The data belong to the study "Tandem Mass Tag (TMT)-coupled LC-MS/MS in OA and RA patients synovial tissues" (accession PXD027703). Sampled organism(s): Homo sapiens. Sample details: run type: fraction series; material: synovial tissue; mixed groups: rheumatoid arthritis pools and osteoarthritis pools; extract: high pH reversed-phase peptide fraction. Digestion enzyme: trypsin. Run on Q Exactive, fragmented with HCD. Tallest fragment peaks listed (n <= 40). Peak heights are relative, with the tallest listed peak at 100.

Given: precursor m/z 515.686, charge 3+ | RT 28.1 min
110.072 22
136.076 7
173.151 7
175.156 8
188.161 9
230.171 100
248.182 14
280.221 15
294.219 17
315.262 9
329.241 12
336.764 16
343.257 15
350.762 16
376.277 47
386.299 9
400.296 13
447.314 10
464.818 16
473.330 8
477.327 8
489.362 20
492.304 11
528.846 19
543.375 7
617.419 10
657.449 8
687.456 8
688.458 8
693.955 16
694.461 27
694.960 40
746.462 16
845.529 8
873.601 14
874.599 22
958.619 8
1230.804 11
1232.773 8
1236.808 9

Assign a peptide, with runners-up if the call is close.
[+229.1629]-K[+229.1629]LVEQLK[+229.1629], very high

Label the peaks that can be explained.
tag ion at 230.171, b1^2 at 294.219, b2^2 at 350.762, y1 at 376.277, b3^2 at 400.296, b4^2 at 464.818, y2 at 489.362, b5^2 at 528.846, y3 at 617.419, y4 at 746.462, y5 at 845.529, y6 at 958.619

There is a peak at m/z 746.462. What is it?
Assignment for m/z 746.462: y4, i.e. the last 4 residues (EQLK), charge 1+.